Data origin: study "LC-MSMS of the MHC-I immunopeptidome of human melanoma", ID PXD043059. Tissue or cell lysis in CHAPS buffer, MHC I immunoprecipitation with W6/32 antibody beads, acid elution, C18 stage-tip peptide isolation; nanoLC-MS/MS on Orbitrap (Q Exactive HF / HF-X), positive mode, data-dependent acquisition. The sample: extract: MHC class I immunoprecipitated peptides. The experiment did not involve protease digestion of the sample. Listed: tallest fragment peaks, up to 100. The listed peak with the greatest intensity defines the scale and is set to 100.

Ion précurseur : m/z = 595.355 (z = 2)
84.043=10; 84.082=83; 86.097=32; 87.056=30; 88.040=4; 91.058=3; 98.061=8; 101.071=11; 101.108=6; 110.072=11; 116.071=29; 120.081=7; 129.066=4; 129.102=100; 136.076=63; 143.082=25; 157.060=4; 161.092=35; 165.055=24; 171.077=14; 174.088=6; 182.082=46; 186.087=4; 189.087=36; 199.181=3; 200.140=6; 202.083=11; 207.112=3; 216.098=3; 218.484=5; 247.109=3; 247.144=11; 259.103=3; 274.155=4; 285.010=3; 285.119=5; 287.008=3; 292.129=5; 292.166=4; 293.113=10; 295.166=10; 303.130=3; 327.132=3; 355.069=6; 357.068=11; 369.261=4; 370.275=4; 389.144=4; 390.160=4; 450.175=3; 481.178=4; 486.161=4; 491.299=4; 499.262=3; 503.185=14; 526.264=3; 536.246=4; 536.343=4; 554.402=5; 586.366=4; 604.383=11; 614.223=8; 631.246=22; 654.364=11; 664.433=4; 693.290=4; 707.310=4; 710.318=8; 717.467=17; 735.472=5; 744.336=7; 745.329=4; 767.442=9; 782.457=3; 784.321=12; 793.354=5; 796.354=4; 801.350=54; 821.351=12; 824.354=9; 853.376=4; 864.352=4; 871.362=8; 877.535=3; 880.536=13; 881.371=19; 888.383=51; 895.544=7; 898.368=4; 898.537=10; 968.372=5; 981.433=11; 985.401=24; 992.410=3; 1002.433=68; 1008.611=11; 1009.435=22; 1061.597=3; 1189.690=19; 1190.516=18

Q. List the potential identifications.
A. KYYAKKILY (confident)

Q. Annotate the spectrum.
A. {"imm K-17": 84.08, "imm Y": 136.08, "y(1)": 182.08, "imm L/I": 86.10, "precursor": 1189.69, "b(8)": 1008.61, "b(5)": 654.36, "y(7)": 898.54, "y(2)": 295.17, "b(7)": 895.54, "a(1)": 101.11, "y(6)": 735.47, "b(2)": 292.17, "y(4)": 536.34, "b(2)-18": 274.16, "y(5)": 664.43, "b(6)": 782.46, "b(4)": 526.26, "y(8)": 1061.60, "b(7)-18": 877.54}

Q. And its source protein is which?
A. F-box only protein 21 (FBXO21, O94952), residues 163 to 171.

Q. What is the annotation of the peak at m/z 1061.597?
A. The peak at m/z 1061.597 belongs to y(8), i.e. the last 8 residues (YYAKKILY), charge 1+.